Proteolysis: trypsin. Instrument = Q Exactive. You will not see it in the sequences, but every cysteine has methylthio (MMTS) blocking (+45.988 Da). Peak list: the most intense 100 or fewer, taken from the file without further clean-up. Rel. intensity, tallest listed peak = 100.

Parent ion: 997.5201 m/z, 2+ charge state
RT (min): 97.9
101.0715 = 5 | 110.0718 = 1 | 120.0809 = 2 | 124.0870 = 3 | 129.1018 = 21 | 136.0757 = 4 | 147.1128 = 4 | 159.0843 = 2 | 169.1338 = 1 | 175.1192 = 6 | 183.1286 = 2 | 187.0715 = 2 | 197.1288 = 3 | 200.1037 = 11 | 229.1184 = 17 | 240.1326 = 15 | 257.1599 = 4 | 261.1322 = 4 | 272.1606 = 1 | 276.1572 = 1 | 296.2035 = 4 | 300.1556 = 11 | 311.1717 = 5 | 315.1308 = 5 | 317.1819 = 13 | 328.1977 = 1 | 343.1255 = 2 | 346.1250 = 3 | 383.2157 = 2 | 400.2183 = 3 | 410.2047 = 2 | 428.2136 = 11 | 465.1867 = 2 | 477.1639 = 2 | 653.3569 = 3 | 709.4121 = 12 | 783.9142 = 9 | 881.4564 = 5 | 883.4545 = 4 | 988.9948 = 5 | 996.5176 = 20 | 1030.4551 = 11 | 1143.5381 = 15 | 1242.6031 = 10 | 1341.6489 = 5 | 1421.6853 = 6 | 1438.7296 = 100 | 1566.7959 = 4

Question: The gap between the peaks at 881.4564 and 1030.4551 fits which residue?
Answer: Measured gap 148.9987 versus residue mass 148.9969: a match to cysteine (C) with methylthio (MMTS) blocking.

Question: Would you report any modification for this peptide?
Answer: No reportable modification.

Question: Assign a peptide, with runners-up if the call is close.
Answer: {"LDAQKPVVLCGDLNVAHR": 0.99}

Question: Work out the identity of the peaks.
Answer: 101.07 = imm. Q, 110.07 = imm. H, 169.13 = int(PV-CO), 175.12 = y1, 187.07 = int(DA), 197.13 = int(PV), 200.10 = int(AQ), 229.12 = b2, 257.16 = int(QK), 272.16 = a3, 300.16 = b3, 315.13 = int(DAQ), 328.20 = int(AQK), 383.22 = y3, 400.22 = a4, 410.20 = b4-H2O, 428.21 = b4, 653.36 = b6, 709.41 = y6, 783.91 = y14(2+), 881.46 = y8, 883.45 = y16(2+), 988.99 = precursor-NH3(2+), 1030.46 = y9, 1143.54 = y10, 1242.60 = y11, 1421.69 = y13-NH3, 1438.73 = y13